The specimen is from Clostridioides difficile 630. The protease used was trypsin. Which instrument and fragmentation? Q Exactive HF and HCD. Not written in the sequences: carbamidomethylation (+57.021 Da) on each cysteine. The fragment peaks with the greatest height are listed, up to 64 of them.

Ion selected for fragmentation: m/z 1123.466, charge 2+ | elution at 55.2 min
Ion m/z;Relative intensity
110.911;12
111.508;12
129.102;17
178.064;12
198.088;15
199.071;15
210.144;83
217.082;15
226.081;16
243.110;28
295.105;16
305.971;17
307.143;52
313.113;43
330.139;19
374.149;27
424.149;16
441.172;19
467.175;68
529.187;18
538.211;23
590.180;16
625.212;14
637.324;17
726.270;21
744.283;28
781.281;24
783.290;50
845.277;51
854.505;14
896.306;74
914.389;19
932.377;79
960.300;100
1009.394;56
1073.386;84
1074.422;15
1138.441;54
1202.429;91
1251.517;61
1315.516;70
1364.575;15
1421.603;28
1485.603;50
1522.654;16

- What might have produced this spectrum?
  QNSESNTGLLEIDCM[+15.9949]ACCK
Assignment confidence: very high

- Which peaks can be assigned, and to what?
  129.102 [y1-H2O+], 199.071 [int. SE-H2O], 217.082 [int. SE], 226.081 [b2-NH3+], 243.110 [b2+], 307.143 [y2+], 313.113 [b3-NH3+], 330.139 [b3+], 441.172 [b4-H2O+], 467.175 [y3+], 529.187 [b5-NH3+], 538.211 [y4+], 744.283 [b7-NH3+], 781.281 [y6-CH4SO+], 845.277 [y6+], 896.306 [y7-CH4SO+], 914.389 [b9-NH3+], 960.300 [y7+], 1009.394 [y8-CH4SO+], 1073.386 [y8+], 1202.429 [y9+], 1251.517 [y10-CH4SO+], 1315.516 [y10+], 1485.603 [y12+]